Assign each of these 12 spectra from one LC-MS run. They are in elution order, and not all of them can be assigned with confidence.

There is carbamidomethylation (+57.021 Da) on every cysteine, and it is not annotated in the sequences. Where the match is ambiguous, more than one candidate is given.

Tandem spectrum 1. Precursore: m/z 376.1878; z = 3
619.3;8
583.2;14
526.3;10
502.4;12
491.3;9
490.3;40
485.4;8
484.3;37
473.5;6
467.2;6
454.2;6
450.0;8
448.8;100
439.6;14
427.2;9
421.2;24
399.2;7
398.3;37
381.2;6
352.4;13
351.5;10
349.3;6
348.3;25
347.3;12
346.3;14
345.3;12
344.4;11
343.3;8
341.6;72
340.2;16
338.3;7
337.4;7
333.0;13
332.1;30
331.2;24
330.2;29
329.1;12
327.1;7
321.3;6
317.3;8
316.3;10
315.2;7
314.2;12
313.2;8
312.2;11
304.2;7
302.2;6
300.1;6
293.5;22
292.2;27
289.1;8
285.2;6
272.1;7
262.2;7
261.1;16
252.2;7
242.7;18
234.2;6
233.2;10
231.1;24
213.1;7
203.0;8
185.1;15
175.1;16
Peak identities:
y1	175.1
y2	312.2
y4	484.3
y4²⁺	242.7
y5	583.2
y5²⁺	292.2
y6²⁺	341.6
y7²⁺	398.3
y8²⁺	448.8
b2	231.1
b3	332.1
y4-NH3	467.2
b2-H2O	213.1
a2	203.0
a3	304.2
y4 13C	485.4
Top candidate: DDTLVVN[Deamidated]GHR
Assignment confidence: confident, 98%
Modified residues: deamidation on N7
Theoretical neutral mass: 1125.5415 Da
Bond coverage: 7 of 9
Measured neutral mass: 1125.542 Da

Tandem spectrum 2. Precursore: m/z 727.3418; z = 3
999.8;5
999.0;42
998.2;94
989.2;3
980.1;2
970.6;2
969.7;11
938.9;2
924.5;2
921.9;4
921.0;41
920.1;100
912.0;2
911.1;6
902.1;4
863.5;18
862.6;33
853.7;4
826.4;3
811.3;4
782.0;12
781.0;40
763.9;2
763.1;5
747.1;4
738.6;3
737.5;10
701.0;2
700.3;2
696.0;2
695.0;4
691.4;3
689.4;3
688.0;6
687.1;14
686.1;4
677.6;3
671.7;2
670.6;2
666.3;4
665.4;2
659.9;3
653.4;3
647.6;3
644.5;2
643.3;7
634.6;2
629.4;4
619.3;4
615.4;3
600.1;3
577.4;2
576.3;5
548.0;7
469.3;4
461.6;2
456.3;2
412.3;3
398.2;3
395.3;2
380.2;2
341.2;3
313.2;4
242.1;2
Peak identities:
y5	576.3
y6	689.4
y7	826.4
y11²⁺	643.3
y12²⁺	687.1
y13²⁺	737.5
y14²⁺	781.0
y15²⁺	862.6
y16²⁺	920.1
y17²⁺	969.7
y18²⁺	998.2
b3	242.1
b5	456.3
b6	619.3
y5 13C	577.4
Top candidate: AIGVDYSTSSDQEHLGCALR as its M+1 isotope
Assignment confidence: confident, 99%
Modified residues: only the fixed ones
Theoretical neutral mass: 2178.0011 Da
Bond coverage: 11 of 19
Measured neutral mass: 2179.004 Da (M+1 peak)

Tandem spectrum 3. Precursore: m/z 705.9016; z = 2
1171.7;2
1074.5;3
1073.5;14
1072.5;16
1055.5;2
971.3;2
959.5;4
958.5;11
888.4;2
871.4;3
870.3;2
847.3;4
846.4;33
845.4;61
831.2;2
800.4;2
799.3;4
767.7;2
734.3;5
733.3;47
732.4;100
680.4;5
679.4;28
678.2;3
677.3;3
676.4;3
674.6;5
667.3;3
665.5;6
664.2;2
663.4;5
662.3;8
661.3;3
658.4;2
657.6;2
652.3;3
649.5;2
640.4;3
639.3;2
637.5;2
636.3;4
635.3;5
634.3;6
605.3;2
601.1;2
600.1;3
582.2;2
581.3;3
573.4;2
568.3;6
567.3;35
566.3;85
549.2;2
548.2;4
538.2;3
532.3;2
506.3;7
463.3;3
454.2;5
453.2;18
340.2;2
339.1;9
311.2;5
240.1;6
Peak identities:
y8	732.4
y9	845.4
y10	958.5
y11	1072.5
y12	1171.7
b3	240.1
b4	339.1
b5	453.2
b6	566.3
b7	679.4
y11-NH3	1055.5
b7-H2O	661.3
b7-NH3	662.3
a4	311.2
a6	538.2
b5 13C	454.2
b6 13C	567.3
b7-NH3 13C	663.4
b7 13C	680.4
y8 13C	733.3
y9 13C	846.4
y10 13C	959.5
Top candidate: [Delta:H(2)C(2)]-AAAVNIIPSTTGAAK
Assignment confidence: probable, 85%
Modified residues: an acetaldehyde adduct on the N-terminus
Theoretical neutral mass: 1409.7878 Da
Bond coverage: 5 of 14
Measured neutral mass: 1409.789 Da

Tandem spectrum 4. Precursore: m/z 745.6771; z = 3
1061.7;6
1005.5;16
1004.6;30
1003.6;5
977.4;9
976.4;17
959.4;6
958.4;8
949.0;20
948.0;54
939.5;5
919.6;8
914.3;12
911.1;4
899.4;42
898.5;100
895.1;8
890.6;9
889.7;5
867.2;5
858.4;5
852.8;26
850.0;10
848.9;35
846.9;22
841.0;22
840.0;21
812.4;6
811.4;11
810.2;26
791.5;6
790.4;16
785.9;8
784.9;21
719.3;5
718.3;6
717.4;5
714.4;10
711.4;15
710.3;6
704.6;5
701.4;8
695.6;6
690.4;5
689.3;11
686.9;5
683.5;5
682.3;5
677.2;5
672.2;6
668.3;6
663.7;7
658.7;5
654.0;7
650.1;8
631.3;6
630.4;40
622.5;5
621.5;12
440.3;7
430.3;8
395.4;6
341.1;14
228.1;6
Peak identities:
y5	672.2
y7	858.4
y12²⁺	711.4
y13²⁺	784.9
y14²⁺	848.9
y15²⁺	898.5
y16²⁺	948.0
y17²⁺	1004.6
y18²⁺	1061.7
b2	228.1
b3	341.1
b4	440.3
b12²⁺	689.3
y14-H2O²⁺	840.0
Top candidate: INLVVQFDM[Oxidation]AS[Formyl]DADSCLHR
Assignment confidence: likely, 80%
Measured neutral mass: 2234.009 Da

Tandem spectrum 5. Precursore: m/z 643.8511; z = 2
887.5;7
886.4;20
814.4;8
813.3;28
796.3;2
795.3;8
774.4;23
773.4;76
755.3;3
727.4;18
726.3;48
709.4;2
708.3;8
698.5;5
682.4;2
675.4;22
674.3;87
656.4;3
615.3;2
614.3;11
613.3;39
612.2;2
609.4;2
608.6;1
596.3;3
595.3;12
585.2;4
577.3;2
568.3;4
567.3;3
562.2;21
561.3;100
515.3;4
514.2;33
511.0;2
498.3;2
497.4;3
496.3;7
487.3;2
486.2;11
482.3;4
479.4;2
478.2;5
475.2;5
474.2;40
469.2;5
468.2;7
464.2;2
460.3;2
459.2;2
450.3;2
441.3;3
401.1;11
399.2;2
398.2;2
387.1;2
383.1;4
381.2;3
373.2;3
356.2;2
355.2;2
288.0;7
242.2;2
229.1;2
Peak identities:
y4	474.2
y5	561.3
y6	674.3
y7	773.4
y8	886.4
b3	288.0
b4	401.1
b5	514.2
b6	613.3
b7	726.3
b8	813.3
y6-H2O	656.4
y7-H2O	755.3
b4-H2O	383.1
b5-H2O	496.3
b6-H2O	595.3
b7-H2O	708.3
b8-H2O	795.3
a5	486.2
y4 13C	475.2
b5-H2O 13C	497.4
b5 13C	515.3
y5 13C	562.2
b6 13C	614.3
y6 13C	675.4
b7 13C	727.4
y7 13C	774.4
b8 13C	814.4
y8 13C	887.5
Top candidate: N[Deamidated]GDLLVLSPTTR
Assignment confidence: confident, 98%
Modified residues: deamidation on N1
Theoretical neutral mass: 1285.6878 Da
Bond coverage: 6 of 11
Measured neutral mass: 1285.688 Da

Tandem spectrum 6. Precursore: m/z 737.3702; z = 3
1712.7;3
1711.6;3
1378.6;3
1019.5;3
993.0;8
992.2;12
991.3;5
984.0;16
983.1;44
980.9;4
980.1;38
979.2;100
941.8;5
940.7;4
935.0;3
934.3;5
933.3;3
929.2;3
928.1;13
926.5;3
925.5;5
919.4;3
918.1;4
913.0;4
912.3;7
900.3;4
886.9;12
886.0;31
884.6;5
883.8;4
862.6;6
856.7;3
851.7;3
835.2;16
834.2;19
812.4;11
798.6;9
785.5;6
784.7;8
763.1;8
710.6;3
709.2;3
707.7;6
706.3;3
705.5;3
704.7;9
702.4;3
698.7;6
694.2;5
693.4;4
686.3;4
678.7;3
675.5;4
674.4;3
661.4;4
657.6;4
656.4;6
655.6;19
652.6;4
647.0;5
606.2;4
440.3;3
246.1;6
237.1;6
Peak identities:
y2	246.1
y7	919.4
y13²⁺	812.4
y14²⁺	886.0
y15²⁺	979.2
b3	440.3
b5	686.3
b7	900.3
b14²⁺	925.5
b15²⁺	983.1
b2-NH3	237.1
y10²⁺ or b15³⁺	655.6
y11-H2O²⁺ or y11-NH3²⁺	704.7
y12²⁺ or y6	763.1
Top candidate: [Delta:H(2)C(2)]-VKWFVVDEFDRCLEDVK
Assignment confidence: probable, 85%
Modified residues: an acetaldehyde adduct on the N-terminus
Theoretical neutral mass: 2209.0878 Da
Bond coverage: 8 of 16
Measured neutral mass: 2209.089 Da

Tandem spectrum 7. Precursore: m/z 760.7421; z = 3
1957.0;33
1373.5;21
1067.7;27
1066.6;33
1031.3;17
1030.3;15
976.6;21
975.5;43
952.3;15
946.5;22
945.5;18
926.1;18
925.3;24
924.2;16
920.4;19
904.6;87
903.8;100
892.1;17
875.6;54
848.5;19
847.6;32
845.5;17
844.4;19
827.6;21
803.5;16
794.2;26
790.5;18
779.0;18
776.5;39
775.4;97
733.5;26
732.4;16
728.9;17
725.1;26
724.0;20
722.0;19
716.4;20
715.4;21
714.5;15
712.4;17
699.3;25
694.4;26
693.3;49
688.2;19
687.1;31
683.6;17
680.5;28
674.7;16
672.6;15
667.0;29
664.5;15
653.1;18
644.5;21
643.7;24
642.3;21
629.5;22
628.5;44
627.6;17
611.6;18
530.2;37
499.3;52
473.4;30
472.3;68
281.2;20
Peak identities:
y4	499.3
y5	628.5
y6	775.4
y8	975.5
y14²⁺	794.2
y15²⁺	875.6
y16²⁺	925.3
y19²⁺	1066.6
b5	530.2
b6	693.3
b7	790.5
b12²⁺	653.1
y5 13C	629.5
b6 13C	694.4
y6 13C	776.5
Top candidate: FVLAVYPADNTISIFEPVQR as its M+1 isotope
Assignment confidence: confident, 99%
Modified residues: none
Theoretical neutral mass: 2278.1998 Da
Bond coverage: 9 of 19
Measured neutral mass: 2279.204 Da (M+1 peak)

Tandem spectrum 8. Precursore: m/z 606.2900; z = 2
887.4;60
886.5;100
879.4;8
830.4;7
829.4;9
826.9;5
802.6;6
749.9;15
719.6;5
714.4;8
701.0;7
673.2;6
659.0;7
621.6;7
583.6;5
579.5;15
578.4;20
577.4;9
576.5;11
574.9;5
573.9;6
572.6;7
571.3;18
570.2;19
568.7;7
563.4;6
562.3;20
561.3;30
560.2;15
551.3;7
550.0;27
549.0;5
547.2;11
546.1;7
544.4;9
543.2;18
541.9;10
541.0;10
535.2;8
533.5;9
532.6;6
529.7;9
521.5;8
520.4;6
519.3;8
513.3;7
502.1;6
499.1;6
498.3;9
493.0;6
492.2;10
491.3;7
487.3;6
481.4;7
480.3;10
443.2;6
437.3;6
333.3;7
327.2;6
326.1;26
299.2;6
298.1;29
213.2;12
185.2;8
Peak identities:
y3	333.3
y4	480.3
y6	714.4
y7	829.4
y8	886.5
b2	326.1
b4	498.3
b7	879.4
a2	298.1
y8 13C	887.4
Top candidate: [Delta:H(2)C(2)]-LWGDSFFDAK
Assignment confidence: possible, 60%
Measured neutral mass: 1210.565 Da

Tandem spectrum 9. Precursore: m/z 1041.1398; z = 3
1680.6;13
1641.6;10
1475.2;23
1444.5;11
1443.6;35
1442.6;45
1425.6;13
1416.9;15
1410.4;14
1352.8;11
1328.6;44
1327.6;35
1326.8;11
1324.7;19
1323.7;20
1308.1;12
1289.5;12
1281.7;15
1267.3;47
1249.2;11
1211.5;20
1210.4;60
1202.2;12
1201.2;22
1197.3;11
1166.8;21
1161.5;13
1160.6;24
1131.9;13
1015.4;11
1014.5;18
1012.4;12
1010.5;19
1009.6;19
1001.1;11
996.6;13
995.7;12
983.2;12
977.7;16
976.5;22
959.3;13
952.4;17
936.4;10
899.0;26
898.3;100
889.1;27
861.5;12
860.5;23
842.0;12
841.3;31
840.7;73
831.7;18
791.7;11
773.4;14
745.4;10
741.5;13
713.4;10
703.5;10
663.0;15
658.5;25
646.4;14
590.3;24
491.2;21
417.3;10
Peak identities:
y3	417.3
y5	658.5
y6	773.4
y7	860.5
y10	1160.6
y11	1323.7
y13²⁺	741.5
y15²⁺	840.7
y16²⁺	898.3
y21²⁺	1166.8
y22²⁺	1210.4
b3	491.2
b4	590.3
b5	703.5
b11	1327.6
b12	1442.6
y9-H2O	1014.5
y16-H2O²⁺	889.1
y22-H2O²⁺	1201.2
y7 13C	861.5
y9-H2O 13C	1015.4
y10 13C	1161.5
y11 13C	1324.7
b12 13C	1443.6
Top candidate: [Formyl]-FWEVISDEHGVDPTGTYQGDSDLQLER
Assignment confidence: probable, 85%
Modified residues: formylation on the N-terminus
Theoretical neutral mass: 3120.3949 Da
Bond coverage: 13 of 26
Measured neutral mass: 3120.398 Da

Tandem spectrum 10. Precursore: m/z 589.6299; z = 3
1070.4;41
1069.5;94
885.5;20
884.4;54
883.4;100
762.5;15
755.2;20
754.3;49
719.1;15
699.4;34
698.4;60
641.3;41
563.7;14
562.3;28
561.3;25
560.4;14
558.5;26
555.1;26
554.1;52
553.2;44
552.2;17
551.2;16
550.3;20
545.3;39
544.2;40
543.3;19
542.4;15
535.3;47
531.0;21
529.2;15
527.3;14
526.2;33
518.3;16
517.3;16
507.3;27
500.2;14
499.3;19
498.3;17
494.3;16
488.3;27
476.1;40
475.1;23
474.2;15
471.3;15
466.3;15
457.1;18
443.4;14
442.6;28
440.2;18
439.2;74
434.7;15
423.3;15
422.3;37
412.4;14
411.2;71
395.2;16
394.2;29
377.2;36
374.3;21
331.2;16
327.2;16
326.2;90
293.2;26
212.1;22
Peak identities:
y3	374.3
y4	488.3
y5²⁺	293.2
y6	698.4
y8²⁺	507.3
y9²⁺	563.7
y11²⁺	719.1
y12²⁺	762.5
b3	331.2
b4	494.3
b5	641.3
b7	883.4
b8	1069.5
b8²⁺	535.3
y4-NH3	471.3
b8-H2O²⁺	526.2
b7²⁺ or y7²⁺	442.6
b6 or b12²⁺	754.3
y6 13C	699.4
b8 13C	1070.4
Top candidate: [Acetyl]-NSSYFIEWIPNNIK
Assignment confidence: probable, 90%
Modified residues: acetylation on the N-terminus
Theoretical neutral mass: 1765.8675 Da
Bond coverage: 10 of 13
Measured neutral mass: 1765.868 Da

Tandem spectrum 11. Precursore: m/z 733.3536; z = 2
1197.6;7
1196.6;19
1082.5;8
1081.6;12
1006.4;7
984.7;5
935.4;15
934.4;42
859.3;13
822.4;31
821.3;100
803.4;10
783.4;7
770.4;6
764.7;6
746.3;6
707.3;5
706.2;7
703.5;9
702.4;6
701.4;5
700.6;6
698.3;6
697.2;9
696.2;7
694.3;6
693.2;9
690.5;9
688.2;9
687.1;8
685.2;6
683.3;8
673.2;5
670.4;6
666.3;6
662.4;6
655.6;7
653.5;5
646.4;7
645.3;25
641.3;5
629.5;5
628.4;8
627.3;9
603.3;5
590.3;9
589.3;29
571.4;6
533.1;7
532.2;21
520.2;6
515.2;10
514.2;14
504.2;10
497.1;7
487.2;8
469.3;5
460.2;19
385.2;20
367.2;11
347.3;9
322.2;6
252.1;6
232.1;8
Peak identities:
y2	232.1
y3	347.3
y4	460.2
y5	589.3
y7	821.3
y8	934.4
y9	1081.6
y10	1196.6
b3	385.2
b4	532.2
b5	645.3
b6	746.3
b8	1006.4
y5-H2O	571.4
y6-H2O	702.4
y7-H2O	803.4
b2-H2O	252.1
b3-H2O	367.2
b4-H2O	514.2
b5-H2O	627.3
a4	504.2
b4 13C	533.1
y5 13C	590.3
b5 13C	646.4
y7 13C	822.4
y8 13C	935.4
y9 13C	1082.5
y10 13C	1197.6
Top candidate: [Acetyl]-LNDFLTMELDGR
Assignment confidence: likely, 75%
Measured neutral mass: 1464.693 Da

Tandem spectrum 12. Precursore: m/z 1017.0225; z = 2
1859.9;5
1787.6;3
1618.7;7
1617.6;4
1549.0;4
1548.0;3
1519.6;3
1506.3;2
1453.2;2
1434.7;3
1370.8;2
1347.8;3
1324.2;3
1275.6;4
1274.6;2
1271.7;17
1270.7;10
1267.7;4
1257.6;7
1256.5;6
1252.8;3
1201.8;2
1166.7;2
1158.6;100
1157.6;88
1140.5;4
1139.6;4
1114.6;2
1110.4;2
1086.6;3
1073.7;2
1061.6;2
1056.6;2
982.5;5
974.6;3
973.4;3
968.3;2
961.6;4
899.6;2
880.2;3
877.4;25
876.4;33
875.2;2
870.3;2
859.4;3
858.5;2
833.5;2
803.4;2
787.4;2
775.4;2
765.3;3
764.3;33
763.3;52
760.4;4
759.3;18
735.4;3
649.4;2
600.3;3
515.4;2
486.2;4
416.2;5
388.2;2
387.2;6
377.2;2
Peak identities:
y3	416.2
y4	515.4
y6	759.3
y10	1157.6
y11	1270.7
b3	387.2
b4	486.2
b5	600.3
b6	763.3
b7	876.4
b8	973.4
b11	1274.6
b14	1617.6
y10-H2O	1139.6
y11-H2O	1252.8
b7-NH3	859.4
b9-H2O	1056.6
b10-NH3	1158.6
b11-H2O	1256.5
b11-NH3	1257.6
a6	735.4
b3 13C	388.2
y6 13C	760.4
b6 13C	764.3
Top candidate: [Formyl]-NLMVNYIPTTVDEVQLR
Assignment confidence: probable, 90%
Modified residues: formylation on the N-terminus
Theoretical neutral mass: 2032.0299 Da
Bond coverage: 9 of 16
Measured neutral mass: 2032.030 Da

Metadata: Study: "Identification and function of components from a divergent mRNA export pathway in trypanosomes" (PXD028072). The sample is from Trypanosoma cruzi Dm28c. Sample details: strain: Dm28c; treatment: pull-down bait TcSub2. Digested with trypsin. These spectra were measured on LTQ Orbitrap XL ETD. Fragment m/z values are accurate only to about 0.5.